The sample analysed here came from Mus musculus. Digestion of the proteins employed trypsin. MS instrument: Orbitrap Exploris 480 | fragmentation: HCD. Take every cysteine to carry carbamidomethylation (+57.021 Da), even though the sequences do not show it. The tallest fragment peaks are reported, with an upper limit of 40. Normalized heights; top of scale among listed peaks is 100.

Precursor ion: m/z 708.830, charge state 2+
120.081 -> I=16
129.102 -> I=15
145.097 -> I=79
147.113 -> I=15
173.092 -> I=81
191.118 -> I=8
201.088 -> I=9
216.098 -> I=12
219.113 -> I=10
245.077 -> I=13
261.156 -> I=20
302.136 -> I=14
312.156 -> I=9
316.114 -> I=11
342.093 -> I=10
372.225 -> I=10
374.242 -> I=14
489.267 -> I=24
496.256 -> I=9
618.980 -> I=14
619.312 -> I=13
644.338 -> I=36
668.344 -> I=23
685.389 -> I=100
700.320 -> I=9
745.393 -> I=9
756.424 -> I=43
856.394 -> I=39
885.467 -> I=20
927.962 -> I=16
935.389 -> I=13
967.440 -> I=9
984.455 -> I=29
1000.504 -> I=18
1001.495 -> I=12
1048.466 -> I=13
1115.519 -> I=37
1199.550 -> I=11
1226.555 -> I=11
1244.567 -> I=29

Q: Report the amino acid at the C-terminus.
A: K = lysine.

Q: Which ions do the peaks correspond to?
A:
147.113  y1 +K
261.156  y2 +N
374.242  y3 +L
489.267  y4 +D
685.389  y6 +PV
756.424  y7 +A
885.467  y8 +E
1000.504  y9 +D
1115.519  y10 +D
1244.567  y11 +E
173.092  b2 +TA
302.136  b3 +E
129.102  y1-H2O
1226.555  y11-H2O
145.097  a2
700.320  prec-NH3^2+
201.088  int. AE
245.077  int. ED
312.156  int. PVD
316.114  int. AED

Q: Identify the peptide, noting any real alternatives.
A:
#1 TAEDDEAPVDLNK 0.99